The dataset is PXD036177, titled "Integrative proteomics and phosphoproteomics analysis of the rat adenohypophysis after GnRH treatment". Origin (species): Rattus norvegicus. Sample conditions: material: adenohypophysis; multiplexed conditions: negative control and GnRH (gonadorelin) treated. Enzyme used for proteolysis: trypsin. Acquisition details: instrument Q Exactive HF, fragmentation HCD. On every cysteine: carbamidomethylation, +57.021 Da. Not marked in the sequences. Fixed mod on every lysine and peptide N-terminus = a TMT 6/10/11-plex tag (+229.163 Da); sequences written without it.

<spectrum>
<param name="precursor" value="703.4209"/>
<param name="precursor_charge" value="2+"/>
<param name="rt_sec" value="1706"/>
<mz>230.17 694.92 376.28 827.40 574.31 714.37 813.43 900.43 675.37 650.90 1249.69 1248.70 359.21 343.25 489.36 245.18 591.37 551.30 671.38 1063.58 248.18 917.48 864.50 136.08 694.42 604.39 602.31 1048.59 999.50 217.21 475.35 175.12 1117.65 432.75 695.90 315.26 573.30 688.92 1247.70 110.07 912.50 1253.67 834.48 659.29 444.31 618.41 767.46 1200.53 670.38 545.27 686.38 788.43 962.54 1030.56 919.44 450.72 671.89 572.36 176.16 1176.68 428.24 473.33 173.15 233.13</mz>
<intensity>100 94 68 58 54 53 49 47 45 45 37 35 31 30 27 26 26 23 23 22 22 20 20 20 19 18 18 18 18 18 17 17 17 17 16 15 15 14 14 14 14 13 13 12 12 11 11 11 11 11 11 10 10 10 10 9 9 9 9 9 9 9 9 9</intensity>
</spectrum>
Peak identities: y1 +K (376.28), y2 +I (489.36), y3 +E (618.41), y5 +SE (834.48), y6 +Q (962.54), y7 +T (1063.58), b1 +L (343.25), b2 +T (444.31), b3 +Q (572.36), b5 +SE (788.43), b6 +E (917.48), b7 +I (1030.56), a1 (315.26), precursor-H2O++ (694.42), precursor-NH3++ (694.92), cleaved tag (230.17)
Top candidate: LTQSEEIK, probability 99%
Mods: only the fixed ones | Matched intensity: 31% | Bond coverage: 6 of 7 | Protein match: STE20-like serine/threonine-protein kinase (Slk, O08815) | Neutral mass: 1404.827 Da